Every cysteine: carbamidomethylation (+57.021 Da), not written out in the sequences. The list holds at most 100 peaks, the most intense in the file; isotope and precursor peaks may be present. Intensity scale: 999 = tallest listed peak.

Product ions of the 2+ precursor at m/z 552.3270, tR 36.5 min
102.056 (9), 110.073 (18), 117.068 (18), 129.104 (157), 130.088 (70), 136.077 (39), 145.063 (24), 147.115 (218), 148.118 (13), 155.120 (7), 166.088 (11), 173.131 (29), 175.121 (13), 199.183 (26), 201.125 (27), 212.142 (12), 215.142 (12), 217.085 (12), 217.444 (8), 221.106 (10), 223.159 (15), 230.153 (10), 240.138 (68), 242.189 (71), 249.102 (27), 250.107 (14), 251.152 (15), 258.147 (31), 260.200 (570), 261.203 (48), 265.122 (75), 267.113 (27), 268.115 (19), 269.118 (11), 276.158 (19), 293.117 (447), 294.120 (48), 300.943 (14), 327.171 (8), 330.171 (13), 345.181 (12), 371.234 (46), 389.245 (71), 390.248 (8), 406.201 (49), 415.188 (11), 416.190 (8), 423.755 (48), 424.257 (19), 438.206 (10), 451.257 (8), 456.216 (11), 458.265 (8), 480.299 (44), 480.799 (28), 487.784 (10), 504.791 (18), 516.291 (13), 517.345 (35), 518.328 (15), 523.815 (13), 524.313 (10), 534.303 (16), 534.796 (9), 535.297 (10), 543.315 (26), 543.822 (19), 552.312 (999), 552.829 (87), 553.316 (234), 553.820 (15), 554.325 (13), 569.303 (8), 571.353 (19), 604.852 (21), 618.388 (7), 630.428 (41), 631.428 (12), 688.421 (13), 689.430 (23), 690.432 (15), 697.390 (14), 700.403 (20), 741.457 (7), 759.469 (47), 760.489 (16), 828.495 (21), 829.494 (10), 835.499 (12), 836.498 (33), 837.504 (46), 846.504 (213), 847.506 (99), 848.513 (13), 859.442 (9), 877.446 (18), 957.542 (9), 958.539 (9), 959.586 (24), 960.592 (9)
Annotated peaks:
y1	147.115
y2	276.158
y3	389.245
y4	517.345
y5	630.428
y6	759.469
y7	846.504
y7^2+	423.755
y8	959.586
y8^2+	480.299
y9^2+	523.815
b2	145.063
b3	258.147
b4	345.181
b8	828.495
b9	957.542
y1-18	129.104
y1-17	130.088
y3-18	371.234
y6-18	741.457
b3-18	240.138
b4-18	327.171
b5-18	456.216
b6-18	569.303
b7-18	697.390
a2	117.068
a3	230.153
precursor-18^2+	543.315
internal-ISE	330.171
internal-SEIK	458.265
Imm-E	102.056
y1 M+1	148.118
y3 M+1	390.248
y7^2+ M+1	424.257
y8^2+ M+1	480.799
y9^2+ M+1	524.313
y5 M+1	631.428
b8 M+1	829.494
y7 M+1	847.506
y7 M+2	848.513
b9 M+1	958.539
y8 M+1	960.592
Ranked matches:
1) GSISEIKLEK [99%]
Mods: none; Elemental formula: C48H86N12O17; Monoisotopic mass: 1102.6234 Da; Precursor mass error: +14.5 ppm; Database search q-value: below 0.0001; Neutral mass: 1102.639 Da; Stretches of unproven order: none

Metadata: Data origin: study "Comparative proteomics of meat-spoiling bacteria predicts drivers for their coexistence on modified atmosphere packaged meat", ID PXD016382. Sample conditions: material: bacterial cells; medium: meat simulation medium; time: exponential growth phase. The proteins underwent trypsin digestion. Instrument = Q Exactive HF-X; fragmentation = HCD.